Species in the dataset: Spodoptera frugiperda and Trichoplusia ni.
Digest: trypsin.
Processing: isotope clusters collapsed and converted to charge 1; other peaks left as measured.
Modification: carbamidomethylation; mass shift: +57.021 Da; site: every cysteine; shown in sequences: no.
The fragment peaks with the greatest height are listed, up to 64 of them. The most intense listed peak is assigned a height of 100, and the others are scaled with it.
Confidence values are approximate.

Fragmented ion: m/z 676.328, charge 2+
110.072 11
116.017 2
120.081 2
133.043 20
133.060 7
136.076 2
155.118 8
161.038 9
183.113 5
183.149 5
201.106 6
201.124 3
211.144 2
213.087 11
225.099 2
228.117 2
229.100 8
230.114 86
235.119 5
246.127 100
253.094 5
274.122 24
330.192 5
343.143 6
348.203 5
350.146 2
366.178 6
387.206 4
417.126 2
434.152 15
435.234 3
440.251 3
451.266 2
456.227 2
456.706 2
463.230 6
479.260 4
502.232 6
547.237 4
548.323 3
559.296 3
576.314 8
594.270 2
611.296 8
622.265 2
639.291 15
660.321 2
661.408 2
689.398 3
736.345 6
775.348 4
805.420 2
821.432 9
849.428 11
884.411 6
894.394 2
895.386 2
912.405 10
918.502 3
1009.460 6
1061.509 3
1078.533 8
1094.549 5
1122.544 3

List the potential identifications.
CICLLDHPIPN
Estimated probability: 99%

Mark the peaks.
a2 = 246.127; y2 = 230.114; b2 = 274.122; a1 = 133.043; b3 = 434.152; imm(H) = 110.072; y2-NH3 = 213.087; b7 = 912.405; y9 = 1078.533; y1 = 133.060; CLLD internal = 502.232; a7 = 884.411; LDHP internal = 463.230; b8 = 1009.460; LDH internal = 366.178; HP internal = 235.119; a9 = 1094.549; DH internal = 253.094; HPI internal = 348.203; PI-CO internal = 183.149; LLDH internal = 479.260; b4 = 547.237; ICL internal = 387.206; b6 = 775.348; b9 = 1122.544; y4 = 440.251; y9-NH3 = 1061.509; y8 = 918.502; b7-H2O = 894.394; y7 = 805.420; DH-CO internal = 225.099; DHP internal = 350.146; b7^2 = 456.706; b5 = 660.321; PI internal = 211.144